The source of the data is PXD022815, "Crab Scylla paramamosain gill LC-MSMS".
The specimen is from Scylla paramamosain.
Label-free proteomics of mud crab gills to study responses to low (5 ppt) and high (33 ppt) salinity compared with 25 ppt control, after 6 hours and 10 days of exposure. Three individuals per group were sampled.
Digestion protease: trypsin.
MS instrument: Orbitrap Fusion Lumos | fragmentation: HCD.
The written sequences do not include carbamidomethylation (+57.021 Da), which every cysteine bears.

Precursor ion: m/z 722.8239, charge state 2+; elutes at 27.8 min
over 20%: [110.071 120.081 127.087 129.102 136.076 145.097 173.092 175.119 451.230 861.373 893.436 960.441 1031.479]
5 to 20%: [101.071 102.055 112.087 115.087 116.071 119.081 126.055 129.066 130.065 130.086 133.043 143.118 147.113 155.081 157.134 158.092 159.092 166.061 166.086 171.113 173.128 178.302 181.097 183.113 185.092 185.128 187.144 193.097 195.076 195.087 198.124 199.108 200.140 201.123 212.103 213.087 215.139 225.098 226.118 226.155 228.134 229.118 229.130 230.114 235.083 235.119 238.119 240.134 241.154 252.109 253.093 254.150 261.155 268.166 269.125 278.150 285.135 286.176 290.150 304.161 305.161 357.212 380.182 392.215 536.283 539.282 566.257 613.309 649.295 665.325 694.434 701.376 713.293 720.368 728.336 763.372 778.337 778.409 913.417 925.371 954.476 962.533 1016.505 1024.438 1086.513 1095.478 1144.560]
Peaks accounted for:
- 102.055: imm(E)
- 112.087: imm(R-NH3)
- 120.081: imm(F)
- 145.097: a2+
- 155.081: b2-H2O+
- 158.092: y1-NH3+
- 173.092: b2+
- 175.119: y1+
- 268.166: b3-H2O+
- 286.176: b3+
- 304.161: y2+
- 357.212: b4+
- 451.230: y3+
- 566.257: y4+
- 649.295: y5-CH4SO+
- 713.293: y5+
- 778.337: y6-CH4SO+
- 925.371: y7-CH4SO+
- 1024.438: y8-CH4SO+
- 1095.478: y9-CH4SO+
Best hit: TAIAVM[Oxidation]EM[Oxidation]DFER
Assignment confidence: 99%
Runners-up: nothing close
Modified residues: oxidation on M6 and oxidation on M8 | Theoretical neutral mass: 1443.6374 Da | Error: -2.9 ppm | Explained intensity: 27% | Bond coverage: 8 of 11 | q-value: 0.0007 | Taxon: Scylla paramamosain | Residues whose order the peaks leave open: T1-A2, V5-E7